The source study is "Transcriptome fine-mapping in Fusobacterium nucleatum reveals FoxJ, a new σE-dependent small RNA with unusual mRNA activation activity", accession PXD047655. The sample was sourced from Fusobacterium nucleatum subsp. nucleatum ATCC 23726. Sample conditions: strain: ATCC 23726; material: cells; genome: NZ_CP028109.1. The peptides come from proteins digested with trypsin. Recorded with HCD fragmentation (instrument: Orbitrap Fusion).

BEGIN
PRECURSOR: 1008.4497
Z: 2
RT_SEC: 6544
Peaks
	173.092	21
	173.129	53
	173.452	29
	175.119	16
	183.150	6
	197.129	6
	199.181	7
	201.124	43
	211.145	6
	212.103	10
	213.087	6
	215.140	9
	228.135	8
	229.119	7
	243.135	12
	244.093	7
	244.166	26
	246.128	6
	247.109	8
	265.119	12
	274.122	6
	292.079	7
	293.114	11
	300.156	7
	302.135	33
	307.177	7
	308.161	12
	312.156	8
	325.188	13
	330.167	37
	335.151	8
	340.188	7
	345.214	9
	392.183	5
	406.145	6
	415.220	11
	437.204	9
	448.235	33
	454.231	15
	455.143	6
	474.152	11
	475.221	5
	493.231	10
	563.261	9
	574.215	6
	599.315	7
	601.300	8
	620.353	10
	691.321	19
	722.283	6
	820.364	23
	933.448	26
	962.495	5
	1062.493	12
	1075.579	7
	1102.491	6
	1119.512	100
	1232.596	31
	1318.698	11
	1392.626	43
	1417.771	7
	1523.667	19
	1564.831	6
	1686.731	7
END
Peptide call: TVEYMC[+57.0215]IGEIEQDLC[+57.0215]R
Estimated confidence: secure, 99%
Not ruled out: none
Chemical formula: C83H134N22O30S3; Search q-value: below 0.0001; Precursor neutral mass: 2014.885 Da; Residues whose order the peaks leave open: T1-V2
Peaks accounted for:
m/z 173.129: a2
m/z 175.119: y1
m/z 201.124: b2
m/z 215.140: int(EI-CO)
m/z 229.119: int(VE)
m/z 243.135: int(EI)
m/z 244.093: int(QD)
m/z 246.128: int(C[+57.0215]I-CO)
m/z 265.119: int(EY-CO)
m/z 274.122: int(C[+57.0215]I)
m/z 292.079: int(MC[+57.0215])
m/z 293.114: int(EY)
m/z 300.156: int(IGE)
m/z 312.156: b3-H2O
m/z 330.167: b3
m/z 335.151: y2
m/z 392.183: int(VEY)
m/z 448.235: y3
m/z 455.143: int(YMC[+57.0215])
m/z 475.221: b4-H2O
m/z 493.231: b4
m/z 563.261: y4
m/z 691.321: y5
m/z 820.364: y6
m/z 933.448: y7
m/z 1062.493: y8
m/z 1102.491: y9-NH3
m/z 1119.512: y9
m/z 1232.596: y10
m/z 1392.626: y11
m/z 1523.667: y12
m/z 1686.731: y13